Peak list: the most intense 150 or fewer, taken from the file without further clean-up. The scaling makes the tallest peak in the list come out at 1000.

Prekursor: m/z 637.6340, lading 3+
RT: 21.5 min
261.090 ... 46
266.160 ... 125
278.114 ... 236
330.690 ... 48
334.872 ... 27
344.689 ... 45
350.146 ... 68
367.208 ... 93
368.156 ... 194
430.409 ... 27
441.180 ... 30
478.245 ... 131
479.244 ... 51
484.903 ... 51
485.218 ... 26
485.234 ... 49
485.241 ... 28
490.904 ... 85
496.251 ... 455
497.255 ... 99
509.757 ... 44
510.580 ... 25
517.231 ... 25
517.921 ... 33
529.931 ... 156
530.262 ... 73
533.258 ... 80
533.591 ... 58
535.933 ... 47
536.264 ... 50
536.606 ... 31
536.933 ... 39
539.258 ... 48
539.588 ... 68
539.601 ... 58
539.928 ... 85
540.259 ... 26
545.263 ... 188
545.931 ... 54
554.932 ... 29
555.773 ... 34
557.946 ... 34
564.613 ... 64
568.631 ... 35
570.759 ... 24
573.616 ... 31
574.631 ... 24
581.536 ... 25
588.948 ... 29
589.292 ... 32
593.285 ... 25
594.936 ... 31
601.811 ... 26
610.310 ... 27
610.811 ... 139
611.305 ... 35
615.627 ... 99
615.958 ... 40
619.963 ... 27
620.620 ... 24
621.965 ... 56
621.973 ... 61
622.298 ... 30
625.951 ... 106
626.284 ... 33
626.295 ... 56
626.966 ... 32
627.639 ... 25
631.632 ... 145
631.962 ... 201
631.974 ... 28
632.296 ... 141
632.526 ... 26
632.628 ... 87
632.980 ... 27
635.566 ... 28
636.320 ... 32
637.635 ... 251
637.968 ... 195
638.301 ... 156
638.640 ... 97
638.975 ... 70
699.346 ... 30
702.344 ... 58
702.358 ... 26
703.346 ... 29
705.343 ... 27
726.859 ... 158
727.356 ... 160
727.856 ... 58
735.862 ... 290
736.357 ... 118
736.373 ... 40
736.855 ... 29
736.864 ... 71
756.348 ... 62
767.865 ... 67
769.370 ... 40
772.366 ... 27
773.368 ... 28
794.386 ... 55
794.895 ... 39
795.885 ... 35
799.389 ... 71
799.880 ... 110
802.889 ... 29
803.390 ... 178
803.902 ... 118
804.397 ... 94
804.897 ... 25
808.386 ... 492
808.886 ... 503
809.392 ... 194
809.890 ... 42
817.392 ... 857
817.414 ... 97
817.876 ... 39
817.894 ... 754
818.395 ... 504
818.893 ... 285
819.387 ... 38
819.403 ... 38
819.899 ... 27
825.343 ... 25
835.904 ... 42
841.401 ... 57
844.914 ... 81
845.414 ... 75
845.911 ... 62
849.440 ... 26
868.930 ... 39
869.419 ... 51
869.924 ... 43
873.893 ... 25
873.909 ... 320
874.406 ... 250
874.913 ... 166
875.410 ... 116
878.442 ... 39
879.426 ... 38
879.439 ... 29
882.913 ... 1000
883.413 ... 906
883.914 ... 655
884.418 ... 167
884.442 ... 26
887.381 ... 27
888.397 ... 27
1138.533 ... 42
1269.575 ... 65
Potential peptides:
1. ETHKPLGDWRYSYMQ 0.99
Chemical formula: C86H123N23O25S | Bond coverage: 7 of 14 | Protein: Delta-1-pyrroline-5-carboxylate dehydrogenase, mitochondrial (Aldh4a1, Q8CHT0) | Species: Mus musculus | Observed mass: 1909.880 Da
Peak labels: 278.11 -> y2, 441.18 -> y3, 517.23 -> y7^2, 772.37 -> y12^2, 368.16 -> b3, 496.25 -> b4, 878.44 -> b8, 610.81 -> b10^2, 735.86 -> b12^2, 817.39 -> b13^2, 882.91 -> b14^2, 261.09 -> y2-17, 350.15 -> b3-18, 478.25 -> b4-18, 344.69 -> b6-18^2, 601.81 -> b10-18^2, 726.86 -> b12-18^2, 808.39 -> b13-18^2, 873.91 -> b14-18^2, 631.63 -> precursor-18^3, 631.96 -> precursor-17^3, 637.64 -> precursor^3, 266.16 -> internal HK, 367.21 -> internal THK, 593.29 -> internal WRYS, 479.24 -> b4-18+i, 497.26 -> b4+i, 632.30 -> precursor-17^3+i, 632.63 -> precursor-17^3+2i, 637.97 -> precursor^3+i, 638.30 -> precursor^3+2i, 638.64 -> precursor^3+3i, 727.36 -> b12-18^2+i, 727.86 -> b12-18^2+2i, 736.36 -> b12^2+i, 736.86 -> b12^2+2i, 736.86 -> b12^2+2i, 808.89 -> b13-18^2+i, 809.39 -> b13-18^2+2i, 809.89 -> b13-18^2+3i, 817.89 -> b13^2+i, 818.40 -> b13^2+2i, 818.89 -> b13^2+3i, 874.41 -> b14-18^2+i, 874.91 -> b14-18^2+2i, 875.41 -> b14-18^2+3i, 879.44 -> b8+i, 883.41 -> b14^2+i, 883.91 -> b14^2+2i, 884.42 -> b14^2+3i

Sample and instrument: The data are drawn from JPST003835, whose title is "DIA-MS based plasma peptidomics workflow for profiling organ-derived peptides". Species sampled: Mus musculus. Experimental condition: material: kidney; extract: endogenous peptide extract. No enzymatic digestion preceded the measurement of these peptides. Note that the instrument was timsTOF HT.